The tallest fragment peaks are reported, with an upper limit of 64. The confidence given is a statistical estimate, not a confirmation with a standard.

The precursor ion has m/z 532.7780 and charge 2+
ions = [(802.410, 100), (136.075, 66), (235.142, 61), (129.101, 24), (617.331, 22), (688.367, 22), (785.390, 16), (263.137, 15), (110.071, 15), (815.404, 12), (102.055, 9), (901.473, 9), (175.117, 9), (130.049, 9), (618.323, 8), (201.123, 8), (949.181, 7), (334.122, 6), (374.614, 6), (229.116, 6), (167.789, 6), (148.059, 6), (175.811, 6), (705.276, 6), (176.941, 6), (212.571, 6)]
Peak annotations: 175.117 (y1+ +R), 617.331 (y5+), 688.367 (y6+ +A), 802.410 (y7+ +N), 901.473 (y8+ +V), 263.137 (b2+ +YV), 785.390 (y7-NH3+), 235.142 (a2+), 136.075 (imm. Y)
Match: YVNASNIQR, 99%
PTMs: none | Chemical formula: C45H73N15O15 | Mass error: +0.4 ppm | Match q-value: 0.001 | From protein: Ribonucleoside triphosphate reductase (GXM18_22520, A0ABX6JGT6) | Residues: 777-785 | Order not shown by the fragments: S5-Q8

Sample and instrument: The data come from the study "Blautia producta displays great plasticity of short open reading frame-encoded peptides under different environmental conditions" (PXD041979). This sample is of Blautia producta ATCC 27340 = DSM 2950 origin. Sample details: strain: DSM 2950; genome: CP039126; material: cells; time: exponential phase; medium: YCFA; extract: low-molecular-weight fraction, basic depletion (ACN/TEAB). Enzyme used for proteolysis: trypsin. MS2 fragmentation method: HCD.